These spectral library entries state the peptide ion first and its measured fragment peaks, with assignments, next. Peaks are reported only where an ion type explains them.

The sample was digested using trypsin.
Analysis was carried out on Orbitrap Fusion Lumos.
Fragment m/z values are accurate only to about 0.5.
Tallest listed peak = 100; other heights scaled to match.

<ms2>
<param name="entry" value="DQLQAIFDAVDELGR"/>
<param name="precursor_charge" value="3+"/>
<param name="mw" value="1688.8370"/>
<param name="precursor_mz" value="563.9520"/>
<peaks>
  <peak mz="120.09" intensity="100" label="imm F"/>
  <peak mz="175.14" intensity="11" label="y1"/>
  <peak mz="244.14" intensity="21" label="b2"/>
  <peak mz="345.24" intensity="26" label="y3"/>
  <peak mz="357.17" intensity="10" label="b3"/>
  <peak mz="380.19" intensity="14" label="y7^2"/>
  <peak mz="474.17" intensity="26" label="y4"/>
  <peak mz="485.23" intensity="10" label="b4"/>
  <peak mz="556.34" intensity="36" label="b5"/>
  <peak mz="571.28" intensity="11" label="y5-H2O"/>
  <peak mz="589.29" intensity="73" label="y5"/>
  <peak mz="590.30" intensity="14" label="y5 isotope"/>
  <peak mz="669.35" intensity="19" label="b6"/>
  <peak mz="688.39" intensity="39" label="y6"/>
  <peak mz="759.44" intensity="23" label="y7"/>
  <peak mz="874.41" intensity="13" label="y8"/>
  <peak mz="1021.54" intensity="13" label="y9"/>
</peaks>
</ms2>
Posterior probability: 99%

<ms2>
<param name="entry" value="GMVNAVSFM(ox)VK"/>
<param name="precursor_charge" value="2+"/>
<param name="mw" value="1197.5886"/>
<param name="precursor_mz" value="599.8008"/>
<peaks>
  <peak mz="120.14" intensity="38" label="imm F"/>
  <peak mz="129.13" intensity="30" label="y1-H2O"/>
  <peak mz="147.15" intensity="20" label="y1"/>
  <peak mz="161.07" intensity="60" label="a2"/>
  <peak mz="189.14" intensity="73" label="b2"/>
  <peak mz="229.15" intensity="17" label="y2-NH3"/>
  <peak mz="246.20" intensity="32" label="y2"/>
  <peak mz="288.16" intensity="23" label="b3"/>
  <peak mz="385.22" intensity="23" label="b4-NH3"/>
  <peak mz="393.30" intensity="18" label="y3"/>
  <peak mz="456.32" intensity="21" label="y8^2 or b5-NH3"/>
  <peak mz="473.27" intensity="23" label="b5"/>
  <peak mz="540.35" intensity="27" label="y4"/>
  <peak mz="571.30" intensity="19" label="y10^2"/>
  <peak mz="590.99" intensity="26" label="p-H2O^2"/>
  <peak mz="627.36" intensity="100" label="y5"/>
  <peak mz="726.41" intensity="77" label="y6"/>
  <peak mz="797.49" intensity="52" label="y7"/>
  <peak mz="911.47" intensity="62" label="y8"/>
  <peak mz="912.44" intensity="22" label="y8 isotope"/>
</peaks>
</ms2>
Posterior probability: 99%

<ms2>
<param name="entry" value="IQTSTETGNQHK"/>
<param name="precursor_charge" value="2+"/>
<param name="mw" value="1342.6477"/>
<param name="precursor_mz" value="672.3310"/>
<peaks>
  <peak mz="110.04" intensity="9" label="imm H"/>
  <peak mz="129.19" intensity="8" label="y1-H2O"/>
  <peak mz="147.12" intensity="11" label="y1"/>
  <peak mz="214.17" intensity="7" label="a2"/>
  <peak mz="225.18" intensity="28" label="b2-NH3"/>
  <peak mz="242.15" intensity="100" label="b2"/>
  <peak mz="284.23" intensity="25" label="y2"/>
  <peak mz="326.18" intensity="7" label="b3-NH3"/>
  <peak mz="343.16" intensity="22" label="b3"/>
  <peak mz="394.24" intensity="6" label="y3-H2O"/>
  <peak mz="395.28" intensity="9" label="y3-NH3"/>
  <peak mz="412.27" intensity="14" label="y3"/>
  <peak mz="457.82" intensity="11" label="y8^2"/>
  <peak mz="526.28" intensity="16" label="y4"/>
  <peak mz="551.89" intensity="24" label="y10^2"/>
  <peak mz="583.28" intensity="32" label="y5"/>
  <peak mz="584.24" intensity="6" label="y5 isotope"/>
  <peak mz="642.33" intensity="8" label="b6-H2O"/>
  <peak mz="663.55" intensity="19" label="p-H2O^2"/>
  <peak mz="684.42" intensity="40" label="y6"/>
  <peak mz="813.35" intensity="18" label="y7"/>
  <peak mz="914.49" intensity="32" label="y8"/>
  <peak mz="1001.44" intensity="46" label="y9"/>
  <peak mz="1102.50" intensity="97" label="y10"/>
  <peak mz="1103.51" intensity="20" label="y10 isotope"/>
</peaks>
</ms2>
Posterior probability: 99%

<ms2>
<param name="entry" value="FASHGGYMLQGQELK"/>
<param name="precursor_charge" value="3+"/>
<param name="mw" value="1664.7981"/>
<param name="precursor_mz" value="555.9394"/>
<peaks>
  <peak mz="104.11" intensity="17" label="imm M"/>
  <peak mz="120.19" intensity="34" label="imm F"/>
  <peak mz="129.21" intensity="12" label="y1-H2O"/>
  <peak mz="136.16" intensity="10" label="imm Y"/>
  <peak mz="147.18" intensity="15" label="y1"/>
  <peak mz="242.19" intensity="12" label="y2-H2O"/>
  <peak mz="260.28" intensity="28" label="y2"/>
  <peak mz="371.34" intensity="13" label="y3-H2O"/>
  <peak mz="408.30" intensity="6" label="y7^2"/>
  <peak mz="415.32" intensity="7" label="a4"/>
  <peak mz="425.26" intensity="9" label="b4-H2O"/>
  <peak mz="426.28" intensity="22" label="b8^2"/>
  <peak mz="443.31" intensity="12" label="b4"/>
  <peak mz="500.32" intensity="10" label="b5 or y4-NH3"/>
  <peak mz="517.41" intensity="6" label="y4"/>
  <peak mz="539.29" intensity="9" label="b6-H2O"/>
  <peak mz="574.39" intensity="100" label="y5"/>
  <peak mz="684.43" intensity="20" label="y6-H2O"/>
  <peak mz="685.38" intensity="68" label="y6-NH3"/>
  <peak mz="686.38" intensity="11" label="y6-NH3 isotope"/>
  <peak mz="702.43" intensity="72" label="y6"/>
  <peak mz="703.41" intensity="10" label="y6 isotope"/>
  <peak mz="720.33" intensity="73" label="b7"/>
  <peak mz="721.33" intensity="11" label="b7 isotope"/>
  <peak mz="815.50" intensity="36" label="y7"/>
  <peak mz="816.47" intensity="7" label="y7 isotope"/>
  <peak mz="833.41" intensity="10" label="b8-H2O"/>
  <peak mz="851.37" intensity="97" label="b8"/>
  <peak mz="852.34" intensity="19" label="b8 isotope"/>
  <peak mz="946.52" intensity="5" label="y8"/>
  <peak mz="964.47" intensity="19" label="b9"/>
</peaks>
</ms2>
Posterior probability: 99%

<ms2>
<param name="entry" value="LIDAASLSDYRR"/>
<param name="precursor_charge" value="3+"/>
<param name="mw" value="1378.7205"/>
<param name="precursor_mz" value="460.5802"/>
<peaks>
  <peak mz="175.19" intensity="7" label="y1"/>
  <peak mz="199.22" intensity="37" label="a2"/>
  <peak mz="227.20" intensity="6" label="b2"/>
  <peak mz="247.65" intensity="7" label="y3^2"/>
  <peak mz="342.28" intensity="2" label="b3"/>
  <peak mz="405.43" intensity="3" label="y6^2"/>
  <peak mz="448.86" intensity="7" label="y7^2"/>
  <peak mz="484.44" intensity="11" label="y8^2 or b5"/>
  <peak mz="494.35" intensity="6" label="y3"/>
  <peak mz="510.98" intensity="2" label="y9-H2O^2"/>
  <peak mz="519.90" intensity="43" label="y9^2"/>
  <peak mz="568.53" intensity="9" label="y10-H2O^2"/>
  <peak mz="577.41" intensity="100" label="y10^2"/>
  <peak mz="624.95" intensity="2" label="y11-H2O^2"/>
  <peak mz="633.98" intensity="22" label="y11^2"/>
  <peak mz="679.33" intensity="6" label="y5-NH3"/>
  <peak mz="696.33" intensity="3" label="y5"/>
  <peak mz="896.50" intensity="1" label="y7"/>
</peaks>
</ms2>
Posterior probability: 99%